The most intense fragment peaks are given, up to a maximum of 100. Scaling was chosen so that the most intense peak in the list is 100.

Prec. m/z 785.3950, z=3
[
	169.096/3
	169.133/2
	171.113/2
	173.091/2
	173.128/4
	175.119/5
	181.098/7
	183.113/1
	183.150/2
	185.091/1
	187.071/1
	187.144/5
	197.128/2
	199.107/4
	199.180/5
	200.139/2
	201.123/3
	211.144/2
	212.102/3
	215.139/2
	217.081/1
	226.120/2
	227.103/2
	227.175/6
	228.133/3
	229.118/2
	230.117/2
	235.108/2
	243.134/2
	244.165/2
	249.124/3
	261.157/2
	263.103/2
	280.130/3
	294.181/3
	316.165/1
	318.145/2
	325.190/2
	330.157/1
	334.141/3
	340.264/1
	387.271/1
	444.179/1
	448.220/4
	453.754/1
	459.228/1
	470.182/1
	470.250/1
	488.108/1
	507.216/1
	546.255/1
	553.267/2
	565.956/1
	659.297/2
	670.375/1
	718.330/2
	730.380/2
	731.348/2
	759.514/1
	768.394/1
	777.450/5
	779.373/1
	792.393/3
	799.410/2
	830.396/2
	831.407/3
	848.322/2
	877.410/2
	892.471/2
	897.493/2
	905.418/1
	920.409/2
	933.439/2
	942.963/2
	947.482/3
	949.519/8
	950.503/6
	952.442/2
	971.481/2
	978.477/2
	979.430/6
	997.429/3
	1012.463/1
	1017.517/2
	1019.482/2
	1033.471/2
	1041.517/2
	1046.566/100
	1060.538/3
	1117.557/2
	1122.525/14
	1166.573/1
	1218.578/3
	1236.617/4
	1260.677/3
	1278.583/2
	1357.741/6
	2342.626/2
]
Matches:
#1 DGTC(+57.02)TVSYLPTLPGDYNILVR 0.90
Intensity explained: 55%
Bonds covered: 8 of 20
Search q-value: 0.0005
Organism: Danio rerio
Identified fragments: 1046.566 is y9, 949.519 is y8, 181.098 is int PT-H2O, 1357.741 is y12, 979.430 is b9-H2O, 227.175 is int IL, 187.144 is int TL-CO, 199.180 is int IL-CO, 175.119 is y1, 777.450 is y6, 199.107 is int PT, 173.128 is int TV-CO, 201.123 is int TV, 228.133 is int NI, 997.429 is b9, 1260.677 is y11, 215.139 is int TL, 892.471 is y7, 200.139 is int NI-CO, 183.150 is int LP-CO, 171.113 is int PT-CO, 211.144 is int LP, 197.128 is int TL-H2O, 670.375 is y12-H2O^2, 387.271 is y3, 183.113 is int TV-H2O

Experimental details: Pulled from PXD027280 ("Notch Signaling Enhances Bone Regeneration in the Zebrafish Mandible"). Organism(s): Danio rerio. The sample: material: regenerating mandible tissue. Enzyme: trypsin. The experiment used Q Exactive HF as its mass spectrometer. The peak lists were processed by MaxQuant, which moves fragments of known charge to their 1+ m/z.